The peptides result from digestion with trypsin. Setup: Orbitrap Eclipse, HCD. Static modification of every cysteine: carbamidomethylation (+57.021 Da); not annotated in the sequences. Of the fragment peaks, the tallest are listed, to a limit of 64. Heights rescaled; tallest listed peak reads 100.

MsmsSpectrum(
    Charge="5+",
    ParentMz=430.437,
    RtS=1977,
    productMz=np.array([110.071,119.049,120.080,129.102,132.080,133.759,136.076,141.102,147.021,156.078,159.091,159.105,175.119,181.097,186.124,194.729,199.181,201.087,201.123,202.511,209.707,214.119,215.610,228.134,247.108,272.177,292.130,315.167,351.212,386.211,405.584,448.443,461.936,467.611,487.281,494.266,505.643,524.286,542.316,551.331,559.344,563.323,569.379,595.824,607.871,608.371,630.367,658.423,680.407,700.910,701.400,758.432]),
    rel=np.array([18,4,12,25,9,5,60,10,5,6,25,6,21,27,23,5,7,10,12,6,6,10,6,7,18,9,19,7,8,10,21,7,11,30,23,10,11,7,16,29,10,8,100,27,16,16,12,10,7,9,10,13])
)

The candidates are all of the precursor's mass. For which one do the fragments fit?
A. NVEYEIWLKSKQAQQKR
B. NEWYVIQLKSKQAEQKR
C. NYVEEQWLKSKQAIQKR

Candidate A. The b and y ions that match come to 10 for A, 2 for B and 1 for C.

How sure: very high
Peak identities:
mz,ion
136.076,Imm-Y
159.091,Imm-W
175.119,y(1)+
186.124,a(2)+
214.119,b(2)+
315.167,a(3)+
405.584,y(10)+++
467.611,y(11)+++
487.281,y(8)++
542.316,y(9)-H2O++
551.331,y(9)++
607.871,y(10)++
608.371,y(10)++ isotope
630.367,y(5)+
700.910,y(11)++
758.432,y(6)+